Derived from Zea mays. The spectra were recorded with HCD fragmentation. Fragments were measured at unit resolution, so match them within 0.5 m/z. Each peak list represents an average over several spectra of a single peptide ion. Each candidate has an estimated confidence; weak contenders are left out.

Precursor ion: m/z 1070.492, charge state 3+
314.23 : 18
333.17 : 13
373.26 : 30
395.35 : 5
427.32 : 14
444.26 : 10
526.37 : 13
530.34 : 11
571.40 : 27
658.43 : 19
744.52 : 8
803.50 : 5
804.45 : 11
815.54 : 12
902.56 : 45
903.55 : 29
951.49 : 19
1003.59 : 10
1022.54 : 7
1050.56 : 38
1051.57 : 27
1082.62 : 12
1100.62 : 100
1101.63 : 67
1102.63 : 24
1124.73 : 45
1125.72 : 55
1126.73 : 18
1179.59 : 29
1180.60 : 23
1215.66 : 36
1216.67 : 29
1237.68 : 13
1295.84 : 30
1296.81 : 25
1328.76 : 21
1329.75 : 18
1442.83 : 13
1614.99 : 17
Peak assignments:
mz,ion
373.26,y3
571.40,y5
658.43,y6
902.56,y8
1003.59,y9
1100.62,y10
1215.66,y11
1328.76,y12
804.45,b6
951.49,b7
1050.56,b8
1179.59,b9
1082.62,y10-H2O
1022.54,a8
903.55,y8 iso1
1051.57,b8 iso1
1101.63,y10 iso1
1180.60,b9 iso1
1216.67,y11 iso1
1329.75,y12 iso1
First choice: MLFHDC[Carbamidomethyl]FVEGC[Carbamidomethyl]DASVLLDPTPFSPTPEK
Estimated probability: 90%
Could also be: none
Chemical formula: C143H213N33O45S3 | Protein: Peroxidase 2 (PER2, Q9FEQ8) | Organism: Zea mays | Residues the ladder does not order: M1-C6, G10-L16, P21-F22, P24-T25, P26-K28